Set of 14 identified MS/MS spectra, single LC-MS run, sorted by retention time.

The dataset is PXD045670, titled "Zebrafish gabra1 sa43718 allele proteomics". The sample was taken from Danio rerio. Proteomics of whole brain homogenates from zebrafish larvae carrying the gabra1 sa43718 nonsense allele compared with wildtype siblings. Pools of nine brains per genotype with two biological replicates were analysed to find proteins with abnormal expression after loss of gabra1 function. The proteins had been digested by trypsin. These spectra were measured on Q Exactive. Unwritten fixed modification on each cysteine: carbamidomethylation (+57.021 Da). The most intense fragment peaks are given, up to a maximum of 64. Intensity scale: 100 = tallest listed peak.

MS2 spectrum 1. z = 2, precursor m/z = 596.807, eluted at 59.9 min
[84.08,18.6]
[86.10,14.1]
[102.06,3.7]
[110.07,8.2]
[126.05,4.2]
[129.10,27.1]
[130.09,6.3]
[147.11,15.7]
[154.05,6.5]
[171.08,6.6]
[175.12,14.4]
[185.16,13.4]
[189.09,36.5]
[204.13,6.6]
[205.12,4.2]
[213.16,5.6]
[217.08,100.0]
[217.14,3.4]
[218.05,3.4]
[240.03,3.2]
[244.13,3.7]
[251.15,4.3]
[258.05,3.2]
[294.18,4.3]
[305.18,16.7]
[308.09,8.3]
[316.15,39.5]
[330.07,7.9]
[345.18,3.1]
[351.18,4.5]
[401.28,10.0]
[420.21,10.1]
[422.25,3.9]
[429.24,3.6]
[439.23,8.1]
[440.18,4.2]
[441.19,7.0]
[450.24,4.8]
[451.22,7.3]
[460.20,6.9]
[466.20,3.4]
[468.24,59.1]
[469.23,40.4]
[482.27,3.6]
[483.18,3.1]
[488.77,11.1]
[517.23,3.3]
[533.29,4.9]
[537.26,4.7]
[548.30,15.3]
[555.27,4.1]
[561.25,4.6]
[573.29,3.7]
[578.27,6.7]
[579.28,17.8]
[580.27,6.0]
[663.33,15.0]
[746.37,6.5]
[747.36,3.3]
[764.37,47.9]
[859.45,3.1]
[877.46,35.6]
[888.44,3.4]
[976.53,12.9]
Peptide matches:
1. SEVITDKDTGK [0.99]
Modified residues: none
Formula: C49H85N13O21
Taxon: Danio rerio
Precursor neutral mass: 1191.599 Da
Order not fixed by the main ion series: S1-E2
Peaks accounted for: immonium K-17 (84.08), immonium L/I (86.10), immonium E (102.06), y1-18 (129.10), y1-17 (130.09), y1 (147.11), int(VI-28) (185.16), a2 (189.09), y2 (204.13), int(VI) (213.16), b2 (217.08), int(DK) (244.13), y3 (305.18), b3 (316.15), int(TDK) (345.18), y4 (420.21), b4 (429.24), y8(2+) (439.23), int(TDKD) (460.20), y9(2+) (488.77), y5 (548.30), y6 (663.33), y7-18 (746.37), y7 (764.37), y8-18 (859.45), y8 (877.46), y9 (976.53)

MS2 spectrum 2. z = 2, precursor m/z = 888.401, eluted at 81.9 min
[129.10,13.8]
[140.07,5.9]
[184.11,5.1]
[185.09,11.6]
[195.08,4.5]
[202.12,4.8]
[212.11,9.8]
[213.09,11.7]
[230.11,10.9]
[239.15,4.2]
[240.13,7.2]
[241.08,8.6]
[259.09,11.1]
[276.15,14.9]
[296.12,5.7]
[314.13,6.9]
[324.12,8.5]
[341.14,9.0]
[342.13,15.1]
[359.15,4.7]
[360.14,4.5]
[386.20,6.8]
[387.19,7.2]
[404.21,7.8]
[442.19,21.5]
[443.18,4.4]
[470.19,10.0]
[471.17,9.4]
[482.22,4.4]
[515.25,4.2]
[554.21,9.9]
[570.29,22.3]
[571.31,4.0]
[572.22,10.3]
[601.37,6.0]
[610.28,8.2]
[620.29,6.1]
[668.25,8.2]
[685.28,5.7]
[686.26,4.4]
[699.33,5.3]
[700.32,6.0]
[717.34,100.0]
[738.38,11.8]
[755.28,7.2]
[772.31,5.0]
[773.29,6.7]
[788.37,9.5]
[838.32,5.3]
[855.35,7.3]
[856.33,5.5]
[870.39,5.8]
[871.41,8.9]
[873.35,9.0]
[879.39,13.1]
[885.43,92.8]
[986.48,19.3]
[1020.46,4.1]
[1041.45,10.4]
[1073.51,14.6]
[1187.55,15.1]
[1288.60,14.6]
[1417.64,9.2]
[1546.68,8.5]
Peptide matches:
1. QTEETNSTPAPSEQKE [0.99]
Modified residues: none
Formula: C71H114N20O33
Taxon: Danio rerio
Precursor neutral mass: 1774.787 Da
Order not fixed by the main ion series: Q1-T2, S12-E13, K15-E16
Peaks accounted for: b2-17 (213.09), b2 (230.11), int(EE-18) (241.08), int(EE) (259.09), y2 (276.15), int(PSE-18) (296.12), int(PSE) (314.13), b3-18 (341.14), b3-17 (342.13), b3 (359.15), int(TEE) (360.14), y3-18 (386.20), y3-17 (387.19), y3 (404.21), int(PSEQ) (442.19), b4-18 (470.19), b4-17 (471.17), int(PAPSE) (482.22), y4-18 (515.25), int(PSEQK) (570.29), b5-17 (572.22), int(PAPSEQ) (610.28), y5 (620.29), b6-18 (685.28), b6-17 (686.26), y6-18 (699.33), y6-17 (700.32), y6 (717.34), b7-18 (772.31), b7-17 (773.29), y7 (788.37), b8-18 (873.35), precursor-18(2+) (879.39), y8 (885.43), y9 (986.48), b10-18 (1041.45), y10 (1073.51), y11 (1187.55), y12 (1288.60), y13 (1417.64), y14 (1546.68)

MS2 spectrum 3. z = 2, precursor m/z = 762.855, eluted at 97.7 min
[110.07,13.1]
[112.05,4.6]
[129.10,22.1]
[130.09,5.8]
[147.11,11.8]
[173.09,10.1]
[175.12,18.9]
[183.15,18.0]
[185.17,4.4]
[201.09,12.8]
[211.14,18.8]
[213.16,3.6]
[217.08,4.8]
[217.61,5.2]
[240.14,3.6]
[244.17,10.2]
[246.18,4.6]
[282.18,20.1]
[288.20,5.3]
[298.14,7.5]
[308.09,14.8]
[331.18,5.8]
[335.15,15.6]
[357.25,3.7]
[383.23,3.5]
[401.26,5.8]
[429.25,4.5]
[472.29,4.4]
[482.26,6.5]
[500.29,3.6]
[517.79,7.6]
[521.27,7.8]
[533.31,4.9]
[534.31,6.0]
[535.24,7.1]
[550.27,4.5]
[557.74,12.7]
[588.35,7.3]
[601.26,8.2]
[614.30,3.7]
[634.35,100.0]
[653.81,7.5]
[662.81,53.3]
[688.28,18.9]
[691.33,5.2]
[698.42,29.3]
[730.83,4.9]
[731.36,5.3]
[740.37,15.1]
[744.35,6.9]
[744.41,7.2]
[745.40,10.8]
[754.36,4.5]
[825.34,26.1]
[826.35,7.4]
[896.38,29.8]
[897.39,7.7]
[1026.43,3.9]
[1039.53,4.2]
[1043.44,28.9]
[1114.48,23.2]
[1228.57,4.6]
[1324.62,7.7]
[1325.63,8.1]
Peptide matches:
1. AEPLAFAHSHECR [0.99]
Modified residues: only the fixed ones
Formula: C65H97N21O20S
Taxon: Danio rerio
Precursor neutral mass: 1523.695 Da
Order not fixed by the main ion series: A1-E2, H10-E11
Peaks accounted for: immonium H (110.07), a2 (173.09), y1 (175.12), int(PL-28) (183.15), b2 (201.09), int(PL) (211.14), int(PLA) (282.18), b3 (298.14), y2 (335.15), int(PLAF) (429.25), b5 (482.26), y9(2+) (557.74), y4 (601.26), y11-18(2+) (653.81), y11(2+) (662.81), y5 (688.28), y6 (825.34), y7 (896.38), y8 (1043.44), y9 (1114.48), y11 (1324.62), y11 13C (1325.63)

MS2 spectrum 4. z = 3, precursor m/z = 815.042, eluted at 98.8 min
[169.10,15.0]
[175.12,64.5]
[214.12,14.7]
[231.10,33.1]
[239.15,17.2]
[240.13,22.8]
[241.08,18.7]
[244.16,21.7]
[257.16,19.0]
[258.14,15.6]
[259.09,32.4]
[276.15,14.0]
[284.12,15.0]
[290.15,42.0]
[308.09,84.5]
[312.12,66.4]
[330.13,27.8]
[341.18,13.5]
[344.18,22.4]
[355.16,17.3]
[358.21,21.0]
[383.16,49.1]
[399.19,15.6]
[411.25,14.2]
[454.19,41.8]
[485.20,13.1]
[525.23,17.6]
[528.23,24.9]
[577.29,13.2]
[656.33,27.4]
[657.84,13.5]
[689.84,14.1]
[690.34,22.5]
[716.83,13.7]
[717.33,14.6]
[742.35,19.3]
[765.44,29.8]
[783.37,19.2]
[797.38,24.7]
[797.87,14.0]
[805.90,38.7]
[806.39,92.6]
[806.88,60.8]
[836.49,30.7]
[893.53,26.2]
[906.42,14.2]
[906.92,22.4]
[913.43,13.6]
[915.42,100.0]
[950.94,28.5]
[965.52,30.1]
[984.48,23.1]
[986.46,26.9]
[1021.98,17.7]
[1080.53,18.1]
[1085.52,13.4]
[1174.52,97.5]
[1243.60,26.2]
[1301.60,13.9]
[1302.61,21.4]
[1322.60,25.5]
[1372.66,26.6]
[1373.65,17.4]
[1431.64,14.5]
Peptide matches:
1. EEAAAAAPATEEKPEENGAATEEK [0.90]
Modified residues: none
Formula: C100H159N27O44
Taxon: Danio rerio
Precursor neutral mass: 2442.104 Da
Order not fixed by the main ion series: P8-E11, P14-A19, A20-E22, E23-K24
Peaks accounted for: int(AAA) (214.12), a2 (231.10), int(AAP) (240.13), b2-18 (241.08), y2-18 (258.14), b2 (259.09), y2 (276.15), b3-18 (312.12), b3 (330.13), int(APAT) (341.18), b4-18 (383.16), int(PATE) (399.19), b5-18 (454.19), b6-18 (525.23), int(PATEE) (528.23), y5 (577.29), y17-18(2+) (906.42), y17-17(2+) (906.92), y17(2+) (915.42), y18(2+) (950.94), y19(2+) (986.46), y20(2+) (1021.98), y11 (1174.52), y12 (1302.61), y13 (1431.64)

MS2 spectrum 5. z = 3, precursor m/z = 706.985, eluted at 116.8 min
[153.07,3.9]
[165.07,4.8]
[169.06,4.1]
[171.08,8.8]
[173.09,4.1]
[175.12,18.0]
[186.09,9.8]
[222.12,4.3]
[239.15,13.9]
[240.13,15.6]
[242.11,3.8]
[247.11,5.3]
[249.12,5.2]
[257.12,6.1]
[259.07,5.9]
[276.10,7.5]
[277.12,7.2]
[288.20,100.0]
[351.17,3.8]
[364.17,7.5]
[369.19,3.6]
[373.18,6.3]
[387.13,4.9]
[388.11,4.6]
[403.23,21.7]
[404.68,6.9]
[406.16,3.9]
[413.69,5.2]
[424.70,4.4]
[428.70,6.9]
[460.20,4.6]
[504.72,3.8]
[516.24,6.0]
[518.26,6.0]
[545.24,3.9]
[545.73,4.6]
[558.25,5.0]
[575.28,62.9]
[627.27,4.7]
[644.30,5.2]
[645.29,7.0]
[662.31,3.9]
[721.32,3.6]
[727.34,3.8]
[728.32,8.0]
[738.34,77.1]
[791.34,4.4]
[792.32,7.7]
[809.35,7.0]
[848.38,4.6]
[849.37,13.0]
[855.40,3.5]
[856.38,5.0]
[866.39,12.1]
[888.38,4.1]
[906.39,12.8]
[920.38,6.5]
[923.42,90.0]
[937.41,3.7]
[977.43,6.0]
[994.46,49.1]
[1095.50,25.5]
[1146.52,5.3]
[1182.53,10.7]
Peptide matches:
1. QKFEEM[Oxidation]QSTAGQYGDDLR [0.99]
Modified residues: oxidation on M6
Formula: C88H135N25O34S
Taxon: Danio rerio
Precursor neutral mass: 2117.933 Da
Order not fixed by the main ion series: Q1-E5
Peaks accounted for: int(TA) (173.09), y1 (175.12), int(GQ) (186.09), b2-18 (239.15), b2-17 (240.13), int(FE-28) (249.12), int(AGQ) (257.12), int(M[Oxidation]Q) (276.10), int(FE) (277.12), y2 (288.20), y3 (403.23), int(FEE) (406.16), y7-18(2+) (424.70), b7-18(2+) (460.20), b4-17 (516.24), y4 (518.26), y5-17 (558.25), y5 (575.28), b11(2+) (627.27), b5-18 (644.30), b5-17 (645.29), b5 (662.31), y6-17 (721.32), y6 (738.34), b6-18 (791.34), b6-17 (792.32), b6 (809.35), y7-18 (848.38), y7-17 (849.37), y7 (866.39), y8-17 (906.39), b7-17 (920.38), y8 (923.42), b7 (937.41), y9-17 (977.43), y9 (994.46), y10 (1095.50), y11 (1182.53)

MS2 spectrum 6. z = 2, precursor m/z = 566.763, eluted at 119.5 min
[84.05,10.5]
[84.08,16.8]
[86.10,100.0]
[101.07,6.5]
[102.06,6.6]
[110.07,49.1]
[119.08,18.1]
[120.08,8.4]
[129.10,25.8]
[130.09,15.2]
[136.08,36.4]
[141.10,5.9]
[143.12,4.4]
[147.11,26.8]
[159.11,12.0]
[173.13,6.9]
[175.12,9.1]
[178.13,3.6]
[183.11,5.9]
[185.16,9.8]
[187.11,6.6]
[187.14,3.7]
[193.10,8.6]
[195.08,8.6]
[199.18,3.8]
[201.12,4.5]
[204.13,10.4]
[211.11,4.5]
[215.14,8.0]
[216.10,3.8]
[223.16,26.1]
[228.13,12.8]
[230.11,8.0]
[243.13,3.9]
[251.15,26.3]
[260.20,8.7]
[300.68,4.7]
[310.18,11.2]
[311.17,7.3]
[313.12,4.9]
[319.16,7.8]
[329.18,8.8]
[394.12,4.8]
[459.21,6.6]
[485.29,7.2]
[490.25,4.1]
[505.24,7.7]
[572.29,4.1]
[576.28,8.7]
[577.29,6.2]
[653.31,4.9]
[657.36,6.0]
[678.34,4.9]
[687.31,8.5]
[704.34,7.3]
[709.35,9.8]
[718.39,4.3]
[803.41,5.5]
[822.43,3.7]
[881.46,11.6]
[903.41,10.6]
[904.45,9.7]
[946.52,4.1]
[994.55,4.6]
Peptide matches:
1. TQSYYDDLK [0.99]
Modified residues: none
Formula: C50H73N11O19
Taxon: Danio rerio
Precursor neutral mass: 1131.511 Da
Order not fixed by the main ion series: T1-Q2, S3-Y4
Peaks accounted for: immonium Q-17 (84.05), immonium K-17 (84.08), immonium L/I (86.10), immonium Q (101.07), y1-18 (129.10), y1-17 (130.09), immonium Y (136.08), y1 (147.11), b2 (230.11), y2 (260.20), int(YDD) (394.12), y4 (490.25), y5 (653.31), y7 (903.41)
Likely interfering peptide: INTVQAWDGK (2+), giving y2 (204.13), b2 (228.13), y3 (319.16), b3 (329.18), y4 (505.24), y5 (576.28), y6 (704.34), y7 (803.41), y8 (904.45)

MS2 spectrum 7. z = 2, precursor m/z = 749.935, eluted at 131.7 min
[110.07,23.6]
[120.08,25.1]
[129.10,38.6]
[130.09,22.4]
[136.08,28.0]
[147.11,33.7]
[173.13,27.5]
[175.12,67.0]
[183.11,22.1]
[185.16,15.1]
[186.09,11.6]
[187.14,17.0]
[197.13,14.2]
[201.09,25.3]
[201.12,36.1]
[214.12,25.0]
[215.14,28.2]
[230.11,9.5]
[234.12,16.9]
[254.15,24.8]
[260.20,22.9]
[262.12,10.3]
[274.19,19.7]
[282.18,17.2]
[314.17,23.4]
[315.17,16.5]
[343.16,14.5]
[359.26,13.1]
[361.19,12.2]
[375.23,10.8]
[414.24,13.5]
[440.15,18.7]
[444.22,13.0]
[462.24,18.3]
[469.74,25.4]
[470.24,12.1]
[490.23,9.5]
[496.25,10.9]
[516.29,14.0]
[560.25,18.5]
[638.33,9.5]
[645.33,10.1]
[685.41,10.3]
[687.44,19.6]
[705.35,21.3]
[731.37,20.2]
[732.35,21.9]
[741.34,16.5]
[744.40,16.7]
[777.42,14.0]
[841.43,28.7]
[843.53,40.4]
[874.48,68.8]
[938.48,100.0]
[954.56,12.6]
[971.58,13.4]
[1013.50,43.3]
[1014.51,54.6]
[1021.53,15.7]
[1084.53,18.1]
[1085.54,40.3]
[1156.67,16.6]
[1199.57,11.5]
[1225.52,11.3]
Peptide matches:
1. LTGAGQQGVTQVVLK [0.99]
Modified residues: none
Formula: C65H115N19O21
Taxon: Danio rerio
Precursor neutral mass: 1497.855 Da
Order not fixed by the main ion series: L1-T2, G3-A4, G5-Q6, G8-V9, T10-V12
Peaks accounted for: y1-18 (129.10), y1-17 (130.09), y1 (147.11), a2 (187.14), b2-18 (197.13), b2 (215.14), b3-18 (254.15), y2 (260.20), y3 (359.26), b7-18 (638.33), y6 (687.44), y8 (843.53), y9-17 (954.56), y9 (971.58), y11 (1156.67)

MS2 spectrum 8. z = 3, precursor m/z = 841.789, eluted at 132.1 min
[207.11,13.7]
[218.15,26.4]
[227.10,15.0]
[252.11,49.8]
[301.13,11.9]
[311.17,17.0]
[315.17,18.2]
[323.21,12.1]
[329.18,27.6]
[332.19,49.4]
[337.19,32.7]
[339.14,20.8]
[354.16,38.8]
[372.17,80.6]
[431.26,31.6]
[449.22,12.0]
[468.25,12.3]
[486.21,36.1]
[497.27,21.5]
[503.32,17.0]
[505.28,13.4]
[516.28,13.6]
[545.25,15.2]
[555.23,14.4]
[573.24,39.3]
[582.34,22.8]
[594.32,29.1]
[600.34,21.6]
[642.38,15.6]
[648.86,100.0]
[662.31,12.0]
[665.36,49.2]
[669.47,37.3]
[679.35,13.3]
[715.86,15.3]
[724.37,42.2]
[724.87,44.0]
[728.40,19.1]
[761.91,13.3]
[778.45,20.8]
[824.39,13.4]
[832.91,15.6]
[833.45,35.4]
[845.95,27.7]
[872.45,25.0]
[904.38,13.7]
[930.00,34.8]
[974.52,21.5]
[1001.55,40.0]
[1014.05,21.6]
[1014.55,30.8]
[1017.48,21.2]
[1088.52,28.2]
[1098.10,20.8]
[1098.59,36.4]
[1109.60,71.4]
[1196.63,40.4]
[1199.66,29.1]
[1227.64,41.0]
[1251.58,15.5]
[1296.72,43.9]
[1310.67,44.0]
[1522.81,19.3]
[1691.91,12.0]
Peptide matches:
1. KAEPAPAPAPAPEPPKADAVDLSGVK [0.90]
Modified residues: none
Formula: C113H183N29O36
Taxon: Danio rerio
Precursor neutral mass: 2522.345 Da
Order not fixed by the main ion series: K1-E3, P4-A5, P8-A9, P10-A11, P15-K16, A17-D21, L22-K26
Peaks accounted for: b3-18 (311.17), int(KAD) (315.17), int(PPK) (323.21), b3 (329.18), int(PAPA) (337.19), b5 (497.27), y5 (503.32), int(PAPAPA) (505.28), b6 (594.32), y12(2+) (600.34), y13(2+) (648.86), b7 (665.36), y15(2+) (761.91), b9 (833.45), y17(2+) (845.95), y19(2+) (930.00), y10 (974.52), b11 (1001.55), y21(2+) (1014.05), y21(2+) 13C (1014.55), y23(2+) (1098.10), b12 (1098.59), y12 (1199.66), b13 (1227.64), y13 (1296.72), y15 (1522.81)

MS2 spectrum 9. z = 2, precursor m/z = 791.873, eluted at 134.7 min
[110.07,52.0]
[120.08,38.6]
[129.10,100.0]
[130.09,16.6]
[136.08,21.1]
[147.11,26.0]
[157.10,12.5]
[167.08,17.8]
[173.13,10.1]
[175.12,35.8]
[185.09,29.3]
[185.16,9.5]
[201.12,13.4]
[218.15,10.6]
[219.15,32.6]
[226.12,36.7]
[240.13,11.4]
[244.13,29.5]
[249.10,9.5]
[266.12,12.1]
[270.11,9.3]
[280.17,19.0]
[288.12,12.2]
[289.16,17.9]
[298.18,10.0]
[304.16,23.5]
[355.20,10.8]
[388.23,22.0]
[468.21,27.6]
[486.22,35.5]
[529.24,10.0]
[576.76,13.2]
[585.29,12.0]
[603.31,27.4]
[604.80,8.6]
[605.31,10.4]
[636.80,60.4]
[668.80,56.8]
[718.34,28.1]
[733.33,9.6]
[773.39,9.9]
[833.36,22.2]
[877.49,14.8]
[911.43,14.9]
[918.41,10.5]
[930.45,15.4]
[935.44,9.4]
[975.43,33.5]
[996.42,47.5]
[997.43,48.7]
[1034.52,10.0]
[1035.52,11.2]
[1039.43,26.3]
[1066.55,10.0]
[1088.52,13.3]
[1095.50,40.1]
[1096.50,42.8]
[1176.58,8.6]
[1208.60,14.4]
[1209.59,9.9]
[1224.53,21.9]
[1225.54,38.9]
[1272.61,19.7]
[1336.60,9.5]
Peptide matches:
1. FVPSLGGQM[Oxidation]M[Oxidation]DVGGR [0.99]
Modified residues: oxidation on M9 and oxidation on M10
Formula: C66H107N19O22S2
Taxon: Danio rerio
Precursor neutral mass: 1581.731 Da
Order not fixed by the main ion series: P3-S4, G6-D11
Peaks accounted for: immonium F (120.08), y1 (175.12), a2 (219.15), y3 (289.16), y4 (388.23), y11(2+) (576.76), y13-64(2+) (636.80), y13(2+) (668.80), y14(2+) (718.34), y7-64 (733.33), y9-64 (918.41), y10-64 (975.43), y10 (1039.43), y11-64 (1088.52), y13-64 (1272.61), y13 (1336.60)

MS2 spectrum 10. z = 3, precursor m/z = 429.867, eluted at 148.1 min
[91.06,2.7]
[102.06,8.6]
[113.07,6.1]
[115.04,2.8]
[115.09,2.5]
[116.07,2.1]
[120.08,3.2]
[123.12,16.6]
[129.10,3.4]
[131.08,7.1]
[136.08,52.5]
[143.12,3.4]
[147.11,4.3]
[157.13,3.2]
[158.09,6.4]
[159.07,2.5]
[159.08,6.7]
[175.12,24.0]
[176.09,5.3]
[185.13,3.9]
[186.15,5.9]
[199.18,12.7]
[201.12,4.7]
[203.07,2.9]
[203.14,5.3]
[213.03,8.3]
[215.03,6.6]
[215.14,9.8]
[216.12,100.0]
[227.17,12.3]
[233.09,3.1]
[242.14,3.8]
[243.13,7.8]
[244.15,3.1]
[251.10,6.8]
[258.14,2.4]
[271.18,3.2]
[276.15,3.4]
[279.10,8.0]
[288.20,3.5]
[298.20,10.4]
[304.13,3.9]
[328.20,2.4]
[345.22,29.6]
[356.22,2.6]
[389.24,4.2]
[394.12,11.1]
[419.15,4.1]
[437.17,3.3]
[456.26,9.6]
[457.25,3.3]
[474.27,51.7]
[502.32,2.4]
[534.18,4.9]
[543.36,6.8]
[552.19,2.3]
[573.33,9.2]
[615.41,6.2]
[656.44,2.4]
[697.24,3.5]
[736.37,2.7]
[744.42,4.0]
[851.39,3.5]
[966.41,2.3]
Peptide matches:
1. GTYDDYVEGLR [0.99]
Modified residues: none
Formula: C56H82N14O21
Taxon: Danio rerio
Precursor neutral mass: 1286.579 Da
Order not fixed by the main ion series: G1-T2, Y3-D4
Peaks accounted for: immonium E (102.06), a2 (131.08), immonium Y (136.08), y1-17 (158.09), b2 (159.08), y1 (175.12), int(YD-28) (251.10), y2-17 (271.18), int(YD) (279.10), y2 (288.20), b3-18 (304.13), y3-17 (328.20), y3 (345.22), int(YDD) (394.12), b4-18 (419.15), b4 (437.17), y4-18 (456.26), y4 (474.27), b5-18 (534.18), b5 (552.19), y5 (573.33), b6-18 (697.24)

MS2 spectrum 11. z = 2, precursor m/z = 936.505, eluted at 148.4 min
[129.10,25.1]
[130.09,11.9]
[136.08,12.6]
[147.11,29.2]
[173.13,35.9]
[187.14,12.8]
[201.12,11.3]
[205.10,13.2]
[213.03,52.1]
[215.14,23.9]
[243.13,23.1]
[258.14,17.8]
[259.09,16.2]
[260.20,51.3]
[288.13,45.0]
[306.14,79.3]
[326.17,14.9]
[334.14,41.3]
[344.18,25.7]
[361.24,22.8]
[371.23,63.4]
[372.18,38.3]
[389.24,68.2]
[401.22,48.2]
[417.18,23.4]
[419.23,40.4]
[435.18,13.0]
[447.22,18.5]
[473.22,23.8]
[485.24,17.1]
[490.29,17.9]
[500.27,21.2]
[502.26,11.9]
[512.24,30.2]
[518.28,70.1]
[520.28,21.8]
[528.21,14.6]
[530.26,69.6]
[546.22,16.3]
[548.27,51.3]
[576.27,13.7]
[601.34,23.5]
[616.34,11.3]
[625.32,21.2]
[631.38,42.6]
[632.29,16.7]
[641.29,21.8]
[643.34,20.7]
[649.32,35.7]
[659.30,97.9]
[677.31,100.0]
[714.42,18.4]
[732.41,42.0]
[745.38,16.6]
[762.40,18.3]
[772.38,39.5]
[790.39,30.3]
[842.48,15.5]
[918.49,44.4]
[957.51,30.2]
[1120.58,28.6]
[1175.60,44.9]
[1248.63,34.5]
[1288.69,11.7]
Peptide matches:
1. SQILSGTLPQDELTELK [0.90]
Modified residues: none
Formula: C81H138N20O30
Taxon: Danio rerio
Precursor neutral mass: 1870.995 Da
Order not fixed by the main ion series: S1-D11, E12-L13
Peaks accounted for: y1-18 (129.10), y1-17 (130.09), y1 (147.11), y2 (260.20), y3-18 (371.23), y3 (389.24), y4 (490.29), y6 (732.41)

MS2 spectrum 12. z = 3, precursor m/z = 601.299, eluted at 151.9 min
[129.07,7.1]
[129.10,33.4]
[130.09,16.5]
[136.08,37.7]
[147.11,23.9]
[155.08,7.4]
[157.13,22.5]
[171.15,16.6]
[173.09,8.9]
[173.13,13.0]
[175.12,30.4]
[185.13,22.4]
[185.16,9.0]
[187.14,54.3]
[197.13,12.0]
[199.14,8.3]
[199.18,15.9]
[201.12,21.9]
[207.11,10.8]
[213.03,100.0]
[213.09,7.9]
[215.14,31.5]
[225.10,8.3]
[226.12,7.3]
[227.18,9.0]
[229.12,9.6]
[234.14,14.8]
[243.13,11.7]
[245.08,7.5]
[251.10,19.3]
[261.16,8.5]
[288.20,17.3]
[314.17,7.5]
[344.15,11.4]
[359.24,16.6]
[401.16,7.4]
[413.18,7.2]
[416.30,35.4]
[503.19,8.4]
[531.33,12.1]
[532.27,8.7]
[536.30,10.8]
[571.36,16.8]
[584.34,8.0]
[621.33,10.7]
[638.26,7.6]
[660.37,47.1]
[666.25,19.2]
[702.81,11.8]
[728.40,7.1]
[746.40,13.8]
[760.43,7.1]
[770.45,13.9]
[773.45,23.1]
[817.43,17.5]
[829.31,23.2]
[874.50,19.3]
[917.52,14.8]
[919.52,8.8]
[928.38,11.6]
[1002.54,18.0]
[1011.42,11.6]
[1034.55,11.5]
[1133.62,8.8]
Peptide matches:
1. DYSHYYVTIEDLRK [0.99]
Modified residues: none
Formula: C82H120N20O26
Precursor neutral mass: 1800.875 Da
Order not fixed by the main ion series: D1-H4, L12-R13
Peaks accounted for: y1-18 (129.10), y1-17 (130.09), immonium Y (136.08), y1 (147.11), a2 (251.10), y3 (416.30), b4 (503.19), y4 (531.33), y5 (660.37), b5 (666.25), y6 (773.45), b6 (829.31), y7 (874.50), b7 (928.38), b8-18 (1011.42)

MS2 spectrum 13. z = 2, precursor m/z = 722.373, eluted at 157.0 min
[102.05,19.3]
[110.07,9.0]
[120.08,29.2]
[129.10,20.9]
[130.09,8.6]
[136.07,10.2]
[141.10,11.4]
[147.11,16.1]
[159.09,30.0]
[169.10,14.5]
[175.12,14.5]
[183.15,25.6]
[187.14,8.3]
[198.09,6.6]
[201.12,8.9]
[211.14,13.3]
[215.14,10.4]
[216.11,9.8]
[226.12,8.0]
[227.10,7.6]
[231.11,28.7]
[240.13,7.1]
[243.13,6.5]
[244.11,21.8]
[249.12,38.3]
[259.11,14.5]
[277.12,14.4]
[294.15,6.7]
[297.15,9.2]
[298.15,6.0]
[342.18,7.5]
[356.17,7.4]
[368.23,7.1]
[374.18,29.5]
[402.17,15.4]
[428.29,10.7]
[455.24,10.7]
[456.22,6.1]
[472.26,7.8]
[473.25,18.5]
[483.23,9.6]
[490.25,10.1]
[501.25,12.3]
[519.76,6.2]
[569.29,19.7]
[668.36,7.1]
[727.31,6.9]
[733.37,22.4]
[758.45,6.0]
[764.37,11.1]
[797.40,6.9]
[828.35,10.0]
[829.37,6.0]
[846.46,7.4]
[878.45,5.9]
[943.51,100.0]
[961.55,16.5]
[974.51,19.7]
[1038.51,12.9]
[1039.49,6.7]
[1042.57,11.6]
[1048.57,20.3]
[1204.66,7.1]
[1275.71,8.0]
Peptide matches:
1. GTGWVPIGSVDVEK [0.90]
Modified residues: none
Formula: C65H102N16O21
Taxon: Danio rerio
Precursor neutral mass: 1442.731 Da
Order not fixed by the main ion series: G1-W4, G8-V10, D11-E13
Peaks accounted for: immonium E (102.05), y1-18 (129.10), y1-17 (130.09), y1 (147.11), immonium W (159.09), b3-18 (198.09), a4 (374.18), b4 (402.17), y9(2+) (472.26), a5 (473.25), b5-18 (483.23), y4 (490.25), b5 (501.25), int(PIGSVD) (569.29), y7 (733.37), y8 (846.46), y9 (943.51), y10 (1042.57)

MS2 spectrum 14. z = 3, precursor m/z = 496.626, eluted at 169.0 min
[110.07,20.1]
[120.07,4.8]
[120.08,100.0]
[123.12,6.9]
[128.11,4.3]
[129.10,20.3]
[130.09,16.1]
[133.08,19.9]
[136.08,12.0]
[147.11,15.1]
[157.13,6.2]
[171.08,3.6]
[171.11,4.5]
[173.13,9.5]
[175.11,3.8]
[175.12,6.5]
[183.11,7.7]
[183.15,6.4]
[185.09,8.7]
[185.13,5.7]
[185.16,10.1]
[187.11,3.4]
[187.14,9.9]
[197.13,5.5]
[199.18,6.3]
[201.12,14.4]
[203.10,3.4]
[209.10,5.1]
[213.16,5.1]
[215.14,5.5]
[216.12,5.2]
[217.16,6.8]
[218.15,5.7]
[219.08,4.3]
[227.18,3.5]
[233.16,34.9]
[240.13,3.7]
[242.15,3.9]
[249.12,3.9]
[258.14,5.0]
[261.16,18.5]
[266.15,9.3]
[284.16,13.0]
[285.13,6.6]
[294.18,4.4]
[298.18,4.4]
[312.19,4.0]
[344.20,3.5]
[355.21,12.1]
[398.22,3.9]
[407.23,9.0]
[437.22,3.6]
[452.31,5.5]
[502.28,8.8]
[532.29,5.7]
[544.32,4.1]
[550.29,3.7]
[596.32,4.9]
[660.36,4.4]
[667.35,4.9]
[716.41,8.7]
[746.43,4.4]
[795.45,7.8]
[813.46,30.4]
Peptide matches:
1. FLVTTLPTIFHAK [0.99]
Modified residues: none
Formula: C73H114N16O17
Taxon: Danio rerio
Precursor neutral mass: 1486.856 Da
Order not fixed by the main ion series: F1-L2, V3-L6, T8-I9
Peaks accounted for: immonium H (110.07), immonium F (120.08), y1-18 (129.10), y1-17 (130.09), y1 (147.11), int(TT-28) (175.11), int(TT-18) (185.09), int(LV-28) (185.16), int(TL-28) (187.14), int(TL-18) (197.13), y2-17 (201.12), int(TT) (203.10), int(HA) (209.10), int(LV) (213.16), int(TL) (215.14), y2 (218.15), a2 (233.16), b2 (261.16), int(FH) (285.13), int(TLP-18) (294.18), int(TLP) (312.19), y3 (355.21), int(IFH) (398.22), y7(2+) (407.23), y4 (502.28), b5-18 (544.32), int(PTIFH) (596.32), int(PTIFHA) (667.35), y6 (716.41), y7-18 (795.45), y7 (813.46)